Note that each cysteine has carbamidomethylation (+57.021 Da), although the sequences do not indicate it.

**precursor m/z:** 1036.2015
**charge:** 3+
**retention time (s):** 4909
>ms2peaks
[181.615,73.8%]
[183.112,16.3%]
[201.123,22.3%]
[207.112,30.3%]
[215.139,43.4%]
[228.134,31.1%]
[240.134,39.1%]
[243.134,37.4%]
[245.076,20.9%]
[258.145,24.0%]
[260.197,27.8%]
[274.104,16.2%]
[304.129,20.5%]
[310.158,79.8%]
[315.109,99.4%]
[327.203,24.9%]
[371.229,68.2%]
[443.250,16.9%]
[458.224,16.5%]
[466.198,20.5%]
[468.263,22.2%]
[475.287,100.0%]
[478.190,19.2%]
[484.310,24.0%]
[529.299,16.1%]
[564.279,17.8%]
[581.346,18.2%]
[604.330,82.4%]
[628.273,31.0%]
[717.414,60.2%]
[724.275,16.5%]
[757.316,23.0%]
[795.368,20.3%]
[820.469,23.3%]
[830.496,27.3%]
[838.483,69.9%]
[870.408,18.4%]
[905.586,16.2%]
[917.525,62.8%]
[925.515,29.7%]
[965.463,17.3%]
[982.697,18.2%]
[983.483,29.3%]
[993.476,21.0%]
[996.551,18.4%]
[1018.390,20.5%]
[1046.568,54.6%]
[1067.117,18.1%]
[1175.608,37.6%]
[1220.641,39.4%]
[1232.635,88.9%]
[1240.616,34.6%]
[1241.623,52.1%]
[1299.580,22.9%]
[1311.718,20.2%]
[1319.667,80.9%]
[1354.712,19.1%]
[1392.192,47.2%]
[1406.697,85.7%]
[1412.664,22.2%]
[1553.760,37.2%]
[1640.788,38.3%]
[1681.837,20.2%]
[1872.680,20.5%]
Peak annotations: y2 +IK at 260.20, y4 +SQ at 475.29, y5 +E at 604.33, y6 +L at 717.41, y7 +L at 830.50, y8 +S at 917.53, y9 +E at 1046.57, y10 +E at 1175.61, y11 +G at 1232.64, y12 +S at 1319.67, y13 +S at 1406.70, y14 +F at 1553.76, y15 +S at 1640.79, b3 +GTV at 258.15, b4 +L at 371.23, b5 +I at 484.31, b6 +K[Biotin] at 838.48, b7 +S at 925.52, b8 +A at 996.55, b10 +DE at 1240.62, b3-18 at 240.13, b6-18 at 820.47, internal-TV-18 at 183.11, internal-TV at 201.12, internal-EL-28 at 215.14, internal-EL at 243.13, internal-DE at 245.08, internal-SAD at 274.10, internal-ELLS at 443.25, internal-LESQ at 458.22, internal-IK[Biotin] at 468.26, internal-LIK[Biotin] at 581.35, internal-K[Biotin]SAD at 628.27, b10 isotope at 1241.62
Ranking:
  GTVLIK[Biotin]SADELLSFSSGEESLLESQIK [good, 90%]
Modified residues: biotinylation on K6
Formula: C136H224N32O48S
Monoisotopic mass: 3105.5791 Da
Precursor error: +1.1 ppm
Share of listed intensity explained: 62%
Cleavages seen: 20 of 26
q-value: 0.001
Protein: T-complex protein 1 subunit theta (CCT8, Q7K3J0)
Position in protein: 255-281
Order not fixed by the main ion series: G1-V3, D9-E10, S24-Q25, I26-K27

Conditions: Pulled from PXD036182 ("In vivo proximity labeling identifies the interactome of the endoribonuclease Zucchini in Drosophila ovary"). The biological material was derived from Drosophila melanogaster. Recorded for this sample: material: ovary; extract: streptavidin-enriched biotinylated peptides. The digesting enzyme was trypsin. MS instrument: Orbitrap Eclipse | fragmentation: HCD.